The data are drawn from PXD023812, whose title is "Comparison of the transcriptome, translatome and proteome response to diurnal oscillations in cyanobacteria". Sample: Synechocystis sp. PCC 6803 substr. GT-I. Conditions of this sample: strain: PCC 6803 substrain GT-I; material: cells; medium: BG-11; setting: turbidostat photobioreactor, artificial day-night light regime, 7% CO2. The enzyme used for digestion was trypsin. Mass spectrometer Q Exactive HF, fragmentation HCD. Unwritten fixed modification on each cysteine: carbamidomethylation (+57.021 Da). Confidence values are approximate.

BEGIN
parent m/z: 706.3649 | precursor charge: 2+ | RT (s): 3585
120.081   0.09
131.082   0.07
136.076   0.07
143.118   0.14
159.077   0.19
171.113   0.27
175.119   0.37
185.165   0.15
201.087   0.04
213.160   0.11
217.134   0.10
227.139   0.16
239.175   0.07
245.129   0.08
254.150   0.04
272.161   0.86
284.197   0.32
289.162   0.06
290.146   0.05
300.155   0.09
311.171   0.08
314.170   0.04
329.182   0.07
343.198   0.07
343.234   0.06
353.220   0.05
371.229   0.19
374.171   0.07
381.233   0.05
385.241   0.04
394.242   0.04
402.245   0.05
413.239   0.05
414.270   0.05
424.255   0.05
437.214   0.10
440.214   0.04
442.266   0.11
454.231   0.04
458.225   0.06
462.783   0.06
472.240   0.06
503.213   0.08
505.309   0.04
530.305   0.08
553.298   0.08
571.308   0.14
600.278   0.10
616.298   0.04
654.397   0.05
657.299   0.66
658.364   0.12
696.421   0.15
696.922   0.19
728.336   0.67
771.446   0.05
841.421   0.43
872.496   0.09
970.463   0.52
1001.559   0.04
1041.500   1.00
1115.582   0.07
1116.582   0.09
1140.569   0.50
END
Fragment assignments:
175.119  y1 +R
290.146  y2 +D
437.214  y3 +F
600.278  y4 +Y
657.299  y5 +G
728.336  y6 +A
841.421  y7 +I
970.463  y8 +E
1041.500  y9 +A
1140.569  y10 +V
159.077  b2 +SA
272.161  b3 +I
371.229  b4 +V
442.266  b5 +A
571.308  b6 +E
254.150  b3-H2O
353.220  b4-H2O
424.255  b5-H2O
553.298  b6-H2O
131.082  a2
343.234  a4
414.270  a5
143.118  internal VA-CO
171.113  internal VA
185.165  internal IV-CO
201.087  internal AE
213.160  internal IV
284.197  internal AIV
300.155  internal VAE
314.170  internal AEI
413.239  internal IVAE
120.081  immonium F
136.076  immonium Y
Leading candidate: SAIVAEIAGYFDR
Probability correct: 0.99
Theoretical neutral mass: 1410.7143 Da; Intensity explained: 77%; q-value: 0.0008; From protein: C-phycocyanin beta subunit (cpcB, Q54714); Taxon: Synechocystis sp.; Precursor neutral mass: 1410.715 Da; Specificity: one end was not made by the enzyme